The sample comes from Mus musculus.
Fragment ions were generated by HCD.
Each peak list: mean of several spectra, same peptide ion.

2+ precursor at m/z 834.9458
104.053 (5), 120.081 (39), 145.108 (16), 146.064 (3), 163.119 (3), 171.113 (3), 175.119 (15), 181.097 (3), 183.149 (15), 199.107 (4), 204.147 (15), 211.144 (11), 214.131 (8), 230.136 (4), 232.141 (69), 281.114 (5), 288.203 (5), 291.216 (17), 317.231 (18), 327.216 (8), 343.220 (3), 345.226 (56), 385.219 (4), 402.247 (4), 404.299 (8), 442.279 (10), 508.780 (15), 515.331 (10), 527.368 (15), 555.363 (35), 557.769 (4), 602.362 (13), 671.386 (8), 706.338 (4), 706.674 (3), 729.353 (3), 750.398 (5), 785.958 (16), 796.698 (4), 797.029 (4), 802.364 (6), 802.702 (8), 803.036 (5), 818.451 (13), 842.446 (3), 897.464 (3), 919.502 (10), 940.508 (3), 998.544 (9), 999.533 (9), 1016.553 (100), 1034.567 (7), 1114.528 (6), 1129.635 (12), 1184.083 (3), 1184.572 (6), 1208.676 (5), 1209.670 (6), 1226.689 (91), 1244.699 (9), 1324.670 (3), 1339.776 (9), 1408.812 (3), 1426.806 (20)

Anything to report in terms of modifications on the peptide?
Yes, namely an iTRAQ 4-plex tag on the N-terminus and phosphorylation on S8.

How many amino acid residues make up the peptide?
A total of 13 residues.

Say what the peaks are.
[(175.119, "y1 +R"), (288.203, "y2 +L"), (402.247, "y3 +N"), (515.331, "y4 +L"), (602.362, "y5 +S"), (1114.528, "y9"), (557.769, "y9²⁺"), (1324.670, "y11 +PL"), (232.141, "b1 +[+144.1021]-S"), (345.226, "b2 +L"), (442.279, "b3 +P"), (555.363, "b4 +L"), (385.219, "y3-NH3"), (671.386, "y6-H3PO4"), (818.451, "y7-H3PO4"), (919.502, "y8-H3PO4"), (1016.553, "y9-H3PO4"), (508.780, "y9-H3PO4²⁺"), (1129.635, "y10-H3PO4"), (1226.689, "y11-H3PO4"), (1339.776, "y12-H3PO4"), (327.216, "b2-H2O"), (204.147, "a1"), (317.231, "a2"), (527.368, "a4"), (785.958, "p-H3PO4²⁺"), (171.113, "int PT-CO"), (181.097, "int PT-H2O"), (183.149, "int LP-CO"), (199.107, "int PT"), (211.144, "int LP"), (120.081, "Imm-F"), (145.108, "whole tag")]

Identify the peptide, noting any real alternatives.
{"[+144.1021]-SLPLPTFS[+79.9663]SLNLR": "90%", "[+144.1021]-SLPLPTFSS[+79.9663]LNLR": "5%"}

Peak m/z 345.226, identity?
m/z 345.226 corresponds to b2, i.e. the first 2 residues (SL), charge 1+.

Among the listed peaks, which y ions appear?
y1, y2, y3, y4, y5, y9 and y11.

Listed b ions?
b1, b2, b3 and b4.